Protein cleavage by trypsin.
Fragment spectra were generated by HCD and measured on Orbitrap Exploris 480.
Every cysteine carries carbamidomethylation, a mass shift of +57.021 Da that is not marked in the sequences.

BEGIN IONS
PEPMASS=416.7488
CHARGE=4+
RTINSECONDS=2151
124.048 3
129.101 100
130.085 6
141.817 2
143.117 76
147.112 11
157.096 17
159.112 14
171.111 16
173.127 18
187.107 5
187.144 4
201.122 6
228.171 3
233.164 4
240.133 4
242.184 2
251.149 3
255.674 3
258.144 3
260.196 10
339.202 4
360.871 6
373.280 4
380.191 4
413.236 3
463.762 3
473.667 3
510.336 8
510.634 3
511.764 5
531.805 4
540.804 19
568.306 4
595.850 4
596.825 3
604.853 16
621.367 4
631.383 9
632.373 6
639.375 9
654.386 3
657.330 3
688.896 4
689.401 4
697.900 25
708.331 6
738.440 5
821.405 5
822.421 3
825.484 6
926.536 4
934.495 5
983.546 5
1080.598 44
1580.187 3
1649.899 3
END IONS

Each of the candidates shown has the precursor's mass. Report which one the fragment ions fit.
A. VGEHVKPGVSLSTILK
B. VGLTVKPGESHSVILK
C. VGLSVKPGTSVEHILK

Answer: C

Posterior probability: 99%
What each peak is: 129.101 a2 | 130.085 y1-NH3 | 143.117 int GL-CO | 147.112 y1 | 157.096 b2 | 159.112 int SV-CO | 171.111 int GL | 173.127 int LS-CO | 187.107 int SV | 187.144 y3++ | 201.122 int LS | 228.171 int VK | 240.133 int GLS-H2O | 242.184 a3 | 251.149 int HI | 255.674 y4++ | 258.144 int GLS | 260.196 y2 | 339.202 b4-H2O | 360.871 y10+++ | 373.280 y3 | 380.191 int EHI | 463.762 b10++ | 510.336 y4 | 531.805 y10-H2O++ | 540.804 y10++ | 595.850 y11-H2O++ | 604.853 y11++ | 621.367 y5-H2O | 639.375 y5 | 654.386 y12++ | 688.896 y13-H2O++ | 689.401 y13-H2O++ 13C | 697.900 y13++ | 738.440 b8 | 825.484 y7 | 926.536 b10 | 983.546 y9 | 1080.598 y10